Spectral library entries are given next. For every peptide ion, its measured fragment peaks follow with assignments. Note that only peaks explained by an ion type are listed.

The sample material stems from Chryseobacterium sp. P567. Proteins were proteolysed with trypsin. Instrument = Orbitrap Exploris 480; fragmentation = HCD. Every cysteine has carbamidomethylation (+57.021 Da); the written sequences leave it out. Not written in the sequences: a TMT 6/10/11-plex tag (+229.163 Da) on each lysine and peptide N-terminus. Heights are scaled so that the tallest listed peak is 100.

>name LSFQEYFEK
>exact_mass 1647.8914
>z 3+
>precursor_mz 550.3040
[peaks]
120.081   83 = immonium F,
136.076   100 = immonium Y,
230.170   25 = cleaved tag,
258.108   2 = QE internal,
315.260   5 = a1+,
326.697   2 = y3++,
343.254   9 = b1+,
376.276   51 = y1+,
402.290   2 = a2+,
412.276   5 = b2-H2O+,
430.286   25 = b2+,
487.307   8 = y2-H2O+,
505.318   58 = y2+,
559.341   4 = b3-H2O+,
577.355   32 = b3+,
652.387   50 = y3+,
677.418   7 = a4+,
705.412   33 = b4+,
806.460   15 = a5+,
815.448   12 = y4+,
817.425   3 = b5-NH3+,
834.454   60 = b5+,
944.493   5 = y5+,
997.519   8 = b6+
Est. probability: 0.99

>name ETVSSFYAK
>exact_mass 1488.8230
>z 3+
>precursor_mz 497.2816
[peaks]
120.081   100 = immonium F,
136.076   94 = immonium Y,
207.113   13 = SF-CO internal,
230.170   12 = cleaved tag,
235.108   4 = SF internal,
283.144   6 = FY-CO internal,
305.692   2 = y3++,
311.138   1 = FY internal,
331.217   1 = a1+,
359.213   7 = b1+,
376.276   51 = y1+,
432.265   2 = a2+,
442.250   3 = b2-H2O+,
447.313   96 = y2+,
460.260   24 = b2+,
531.333   4 = a3+,
541.319   2 = b3-H2O+,
559.329   18 = b3+,
610.376   48 = y3+,
618.367   2 = a4+,
628.350   15 = b4-H2O+,
646.361   22 = b4+,
705.398   9 = a5+,
715.382   43 = b5-H2O+,
733.392   44 = b5+,
757.444   4 = y4+,
852.465   11 = a6+,
862.450   10 = b6-H2O+,
880.461   15 = b6+
Est. probability: 0.99